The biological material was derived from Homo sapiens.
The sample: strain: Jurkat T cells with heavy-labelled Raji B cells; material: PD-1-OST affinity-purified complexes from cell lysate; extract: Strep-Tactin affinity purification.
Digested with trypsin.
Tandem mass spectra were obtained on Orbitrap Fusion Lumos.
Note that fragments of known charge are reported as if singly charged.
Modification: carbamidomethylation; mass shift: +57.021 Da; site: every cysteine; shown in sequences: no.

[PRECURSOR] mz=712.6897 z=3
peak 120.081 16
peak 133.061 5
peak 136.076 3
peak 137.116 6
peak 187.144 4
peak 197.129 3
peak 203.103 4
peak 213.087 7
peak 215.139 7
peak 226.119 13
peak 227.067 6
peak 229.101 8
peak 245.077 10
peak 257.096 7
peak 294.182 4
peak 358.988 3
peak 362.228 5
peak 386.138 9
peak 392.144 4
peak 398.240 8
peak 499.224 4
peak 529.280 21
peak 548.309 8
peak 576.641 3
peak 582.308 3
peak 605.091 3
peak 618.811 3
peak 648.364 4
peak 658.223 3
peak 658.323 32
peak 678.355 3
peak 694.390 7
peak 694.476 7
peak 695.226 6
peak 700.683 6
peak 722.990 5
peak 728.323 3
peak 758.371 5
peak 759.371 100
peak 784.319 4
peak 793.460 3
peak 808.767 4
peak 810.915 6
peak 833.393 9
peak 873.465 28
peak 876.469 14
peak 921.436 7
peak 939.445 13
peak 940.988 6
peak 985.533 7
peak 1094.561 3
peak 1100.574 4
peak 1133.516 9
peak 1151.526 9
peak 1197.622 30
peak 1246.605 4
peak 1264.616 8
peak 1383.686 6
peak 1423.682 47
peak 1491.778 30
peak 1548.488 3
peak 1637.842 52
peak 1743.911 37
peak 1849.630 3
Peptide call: EDFPQK(+8)WPDLLTEMVNR(+10)
Reliability: 99%
Chemical formula: C83[13C]12H144N18[15N]6O29S
Matched intensity: 49%
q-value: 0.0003
Taxon: Homo sapiens
Neutral mass: 2135.047 Da
Order not shown by the fragments: E1-D2, P4-K6, V15-R17
Interpreted peaks:
y3	398.24
y4	529.28
y5	658.32
y6	759.37
y8	985.53
y9	1100.57
y10	1197.62
y11	1383.69
y14+++	582.31
b2	245.08
b3	392.14
b7	939.45
b9	1151.53
b10	1264.62
b2-H2O	227.07
b7-H2O	921.44
b9-H2O	1133.52
b10-H2O	1246.61
LT-CO internal	187.14
LT-H2O internal	197.13
PD internal	213.09
LT internal	215.14
PQ internal	226.12
PQK(+8) internal	362.23
PQK(+8)W internal	548.31
imm. F	120.08